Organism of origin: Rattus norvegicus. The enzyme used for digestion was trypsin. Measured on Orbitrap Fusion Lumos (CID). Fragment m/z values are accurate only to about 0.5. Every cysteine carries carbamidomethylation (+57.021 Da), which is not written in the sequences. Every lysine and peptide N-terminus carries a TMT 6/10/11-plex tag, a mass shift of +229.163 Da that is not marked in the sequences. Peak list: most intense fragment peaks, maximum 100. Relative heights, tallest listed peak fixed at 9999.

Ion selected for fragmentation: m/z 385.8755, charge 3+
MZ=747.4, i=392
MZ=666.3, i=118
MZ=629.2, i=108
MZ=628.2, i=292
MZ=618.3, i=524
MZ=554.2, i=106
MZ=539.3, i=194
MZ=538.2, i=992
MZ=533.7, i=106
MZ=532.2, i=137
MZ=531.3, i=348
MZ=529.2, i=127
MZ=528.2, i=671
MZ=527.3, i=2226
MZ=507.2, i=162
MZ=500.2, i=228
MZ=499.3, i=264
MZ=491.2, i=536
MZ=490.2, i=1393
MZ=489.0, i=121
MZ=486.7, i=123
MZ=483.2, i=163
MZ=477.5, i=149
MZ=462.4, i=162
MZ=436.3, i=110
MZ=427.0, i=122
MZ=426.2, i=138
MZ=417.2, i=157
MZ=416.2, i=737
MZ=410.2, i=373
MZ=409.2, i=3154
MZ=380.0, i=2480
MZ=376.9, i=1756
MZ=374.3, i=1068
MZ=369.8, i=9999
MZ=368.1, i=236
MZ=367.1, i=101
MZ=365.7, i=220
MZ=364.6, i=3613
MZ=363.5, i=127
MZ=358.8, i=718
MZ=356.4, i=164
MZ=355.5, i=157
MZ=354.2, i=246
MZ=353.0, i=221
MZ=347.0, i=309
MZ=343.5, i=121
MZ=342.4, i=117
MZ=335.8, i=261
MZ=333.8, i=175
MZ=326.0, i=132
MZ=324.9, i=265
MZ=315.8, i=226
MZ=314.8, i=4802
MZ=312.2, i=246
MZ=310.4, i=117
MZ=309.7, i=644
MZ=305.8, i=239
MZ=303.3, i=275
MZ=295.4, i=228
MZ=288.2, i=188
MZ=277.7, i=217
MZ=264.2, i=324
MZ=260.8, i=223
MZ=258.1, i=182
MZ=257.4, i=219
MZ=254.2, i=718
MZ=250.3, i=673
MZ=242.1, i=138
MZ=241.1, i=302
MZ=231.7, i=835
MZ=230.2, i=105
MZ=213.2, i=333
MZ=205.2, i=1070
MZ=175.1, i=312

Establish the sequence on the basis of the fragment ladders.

Neutral precursor mass: 1154.605 Da, from m/z 385.8755 at charge 3+.

We read the y series from the C-terminus, starting from water plus a proton (19.018):
y1 175.1: +156.1 = R
y2 312.2: +137.1 = H
y3 409.2: +97.0 = P
y4 538.2: +129.0 = E
What is left from the last y ion to MH+: 617.4 = a gap, not read here

b ladder (N-terminus first), start = proton (1.007):
b2 490.2: +489.2 = possibly E + M, or F + L/I, or L/I + M(+15.99), or P + Y, after taking off the terminal +229.16 (order not shown)
b3 618.3: +128.1 = Q
b4 747.4: +129.1 = E
The gap from the last b ion to the whole peptide (MH+, less water) is 390.2, which corresponds to a gap, not read here

What the steps support is [gap 489.2]QEPHR; they leave the rest open.

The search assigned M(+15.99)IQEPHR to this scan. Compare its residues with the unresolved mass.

489.2 Da is (+229.16)-M(+15.99)I, whose residues add up to 489.282.
The whole peptide comes to 1154.607 Da, against 1154.605 measured.

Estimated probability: 99%
Matched peaks:
y(1) 175.1
y(2) 312.2
y(3) 409.2
y(3)^2+ 205.2
y(4) 538.2
b(2) 490.2
b(3) 618.3
b(4) 747.4
b(4)^2+ 374.3
precursor-H2O^3+ 380.0
y(3) iso1 410.2
y(4) iso1 539.3